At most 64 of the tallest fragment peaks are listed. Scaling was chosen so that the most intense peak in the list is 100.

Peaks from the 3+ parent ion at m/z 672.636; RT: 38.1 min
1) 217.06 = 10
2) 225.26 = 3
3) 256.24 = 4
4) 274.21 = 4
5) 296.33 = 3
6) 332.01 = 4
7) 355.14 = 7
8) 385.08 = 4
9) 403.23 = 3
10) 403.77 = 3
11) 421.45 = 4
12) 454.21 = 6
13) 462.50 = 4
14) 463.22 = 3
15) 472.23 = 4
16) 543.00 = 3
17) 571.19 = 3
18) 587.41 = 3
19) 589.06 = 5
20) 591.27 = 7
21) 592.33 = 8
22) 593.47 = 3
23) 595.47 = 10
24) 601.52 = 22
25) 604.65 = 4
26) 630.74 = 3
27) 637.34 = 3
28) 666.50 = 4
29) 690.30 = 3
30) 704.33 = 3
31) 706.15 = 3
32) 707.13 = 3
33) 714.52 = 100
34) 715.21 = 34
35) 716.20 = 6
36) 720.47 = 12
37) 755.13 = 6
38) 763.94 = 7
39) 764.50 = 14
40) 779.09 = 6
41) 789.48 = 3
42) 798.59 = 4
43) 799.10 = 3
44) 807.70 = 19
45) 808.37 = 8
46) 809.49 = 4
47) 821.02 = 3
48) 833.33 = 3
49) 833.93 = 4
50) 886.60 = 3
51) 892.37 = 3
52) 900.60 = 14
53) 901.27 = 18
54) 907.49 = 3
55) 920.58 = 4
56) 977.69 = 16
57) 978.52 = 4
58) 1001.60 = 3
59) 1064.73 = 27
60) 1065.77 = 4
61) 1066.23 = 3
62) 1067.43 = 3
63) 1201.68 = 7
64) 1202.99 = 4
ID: SEWSVPEHSGSIEETGER (0.99)
PTMs: none
Formula: C84H126N24O34
Share of listed intensity explained: 53%
Bonds covered: 12 of 17
Neutral mass: 2014.886 Da
Marked peaks:
b2+	217.06
b3+	403.23
y4+	462.50
y5+	591.27
b11++	592.33
y11++	601.52
y13++	714.52
y6+	720.47
y14++	763.94
y15++	807.70
y16++	900.60
y8+	920.58
y9+	977.69
y9+ 13C	978.52
y10+	1064.73
y10+ 13C	1065.77
y11+	1201.68

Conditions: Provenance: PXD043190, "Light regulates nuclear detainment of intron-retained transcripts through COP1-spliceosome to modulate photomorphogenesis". The biological material was derived from Arabidopsis thaliana. The study asks how light and the E3 ligase COP1 control intron retention and nuclear detainment of intron-retained transcripts through the spliceosome during Arabidopsis seedling photomorphogenesis. For this proteomics part, tagged dominant cop1-6 suppressor proteins (DCS1–DCS6) were immunoprecipitated from overexpression lines, and co-purified proteins were identified to define the DCS interactomes and their links to the spliceosome. Sample conditions: genotype: DCS4 overexpression (Flag tag); treatment: immunoprecipitation bait DCS4 (Flag tag). Digest: trypsin. MS/MS on Orbitrap Fusion, fragmentation by HCD. Fragment masses are of low resolution, good to about 0.5 m/z.